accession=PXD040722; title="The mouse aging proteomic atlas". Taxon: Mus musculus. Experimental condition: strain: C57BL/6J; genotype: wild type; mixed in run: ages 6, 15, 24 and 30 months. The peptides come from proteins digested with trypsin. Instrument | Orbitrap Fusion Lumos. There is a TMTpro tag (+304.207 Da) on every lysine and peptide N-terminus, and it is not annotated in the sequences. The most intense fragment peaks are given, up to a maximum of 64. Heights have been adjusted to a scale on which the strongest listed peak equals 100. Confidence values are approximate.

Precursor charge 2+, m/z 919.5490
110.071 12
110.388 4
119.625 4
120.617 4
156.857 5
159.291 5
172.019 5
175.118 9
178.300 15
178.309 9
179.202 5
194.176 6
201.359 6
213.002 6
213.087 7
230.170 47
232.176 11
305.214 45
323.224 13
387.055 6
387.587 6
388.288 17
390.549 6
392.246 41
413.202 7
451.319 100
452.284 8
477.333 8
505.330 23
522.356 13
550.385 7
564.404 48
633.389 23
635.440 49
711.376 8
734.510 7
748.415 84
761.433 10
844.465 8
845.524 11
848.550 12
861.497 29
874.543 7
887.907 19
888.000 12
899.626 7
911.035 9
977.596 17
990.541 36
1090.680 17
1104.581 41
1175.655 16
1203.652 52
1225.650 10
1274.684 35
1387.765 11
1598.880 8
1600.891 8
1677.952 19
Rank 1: SIQDIENVALK
Match confidence: 0.99
Could also be: none
Modified residues: only the fixed ones
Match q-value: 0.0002
Source protein: Calcitonin gene-related peptide type 1 receptor (Calcrl, Q9R1W5)
Measured neutral mass: 1837.083 Da
Interpreted peaks: {"intact tag": 305.21, "b1": 392.25, "y1": 451.32, "a2": 477.33, "b2": 505.33, "y2": 564.40, "b3": 633.39, "y3": 635.44, "y4": 734.51, "b4": 748.42, "b5-NH3": 844.47, "y5": 848.55, "b5": 861.50, "precursor-NH3^2": 911.04, "y6": 977.60, "b6": 990.54, "y7": 1090.68, "b7": 1104.58, "a8": 1175.66, "b8": 1203.65, "b9": 1274.68, "b10": 1387.77}